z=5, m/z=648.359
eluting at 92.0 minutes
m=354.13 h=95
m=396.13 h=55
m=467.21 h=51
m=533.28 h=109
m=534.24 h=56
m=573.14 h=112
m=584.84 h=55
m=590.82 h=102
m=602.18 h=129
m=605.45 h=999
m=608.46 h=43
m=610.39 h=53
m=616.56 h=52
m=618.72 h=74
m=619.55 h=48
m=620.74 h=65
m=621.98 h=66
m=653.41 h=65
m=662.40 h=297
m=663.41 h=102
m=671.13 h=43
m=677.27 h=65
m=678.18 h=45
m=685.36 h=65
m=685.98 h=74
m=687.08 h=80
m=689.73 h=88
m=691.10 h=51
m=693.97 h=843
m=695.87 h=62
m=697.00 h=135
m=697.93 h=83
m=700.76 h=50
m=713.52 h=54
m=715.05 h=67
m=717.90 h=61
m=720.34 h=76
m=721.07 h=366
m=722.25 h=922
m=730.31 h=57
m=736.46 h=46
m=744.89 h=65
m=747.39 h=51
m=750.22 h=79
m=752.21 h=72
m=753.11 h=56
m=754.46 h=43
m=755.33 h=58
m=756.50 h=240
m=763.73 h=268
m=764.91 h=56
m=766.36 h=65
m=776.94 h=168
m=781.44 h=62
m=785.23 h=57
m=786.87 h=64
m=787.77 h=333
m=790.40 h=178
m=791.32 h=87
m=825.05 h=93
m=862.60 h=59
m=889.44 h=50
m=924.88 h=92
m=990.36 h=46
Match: DTHIGELLAKAMERVGKEGVITVKEGRTIS (99%)
PTMs: none
Monoisotopic mass: 3236.7551 Da
Backbone bonds with an ion: 11 of 29
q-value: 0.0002
Neutral mass: 3236.759 Da
Order taken from the database: D1-H3, G5-L7, L8-A9, A11-V15, G16-G19, V20-T22, G26-S30
Labelled peaks:
m=354.13 h=95 b3
m=396.13 h=55 none
m=467.21 h=51 b4
m=533.28 h=109 y5
m=534.24 h=56 none
m=573.14 h=112 none
m=584.84 h=55 none
m=590.82 h=102 none
m=602.18 h=129 y11++
m=605.45 h=999 none
m=608.46 h=43 none
m=610.39 h=53 none
m=616.56 h=52 none
m=618.72 h=74 none
m=619.55 h=48 none
m=620.74 h=65 none
m=621.98 h=66 none
m=653.41 h=65 none
m=662.40 h=297 y6
m=663.41 h=102 y6 isotope
m=671.13 h=43 none
m=677.27 h=65 none
m=678.18 h=45 none
m=685.36 h=65 none
m=685.98 h=74 none
m=687.08 h=80 none
m=689.73 h=88 none
m=691.10 h=51 none
m=693.97 h=843 none
m=695.87 h=62 none
m=697.00 h=135 none
m=697.93 h=83 none
m=700.76 h=50 none
m=713.52 h=54 none
m=715.05 h=67 none
m=717.90 h=61 none
m=720.34 h=76 none
m=721.07 h=366 y20+++
m=722.25 h=922 none
m=730.31 h=57 none
m=736.46 h=46 none
m=744.89 h=65 none
m=747.39 h=51 none
m=750.22 h=79 none
m=752.21 h=72 none
m=753.11 h=56 none
m=754.46 h=43 none
m=755.33 h=58 none
m=756.50 h=240 none
m=763.73 h=268 y21+++
m=764.91 h=56 none
m=766.36 h=65 b7
m=776.94 h=168 none
m=781.44 h=62 none
m=785.23 h=57 none
m=786.87 h=64 none
m=787.77 h=333 y15++
m=790.40 h=178 y7
m=791.32 h=87 y7 isotope
m=825.05 h=93 y23+++
m=862.60 h=59 none
m=889.44 h=50 y8
m=924.88 h=92 none
m=990.36 h=46 none

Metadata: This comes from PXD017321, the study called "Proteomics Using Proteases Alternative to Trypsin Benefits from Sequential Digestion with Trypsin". The sample was prepared from Schizosaccharomyces pombe OY26. Sample conditions: strain: oy26; material: whole cell lysate; extract: in-gel digest with AspN. The peptides come from proteins digested with Asp-N. The mass spectrometer used was LTQ Orbitrap Elite, with CID as the fragmentation method. Low-resolution MS/MS; allow 0.5 m/z on fragment masses.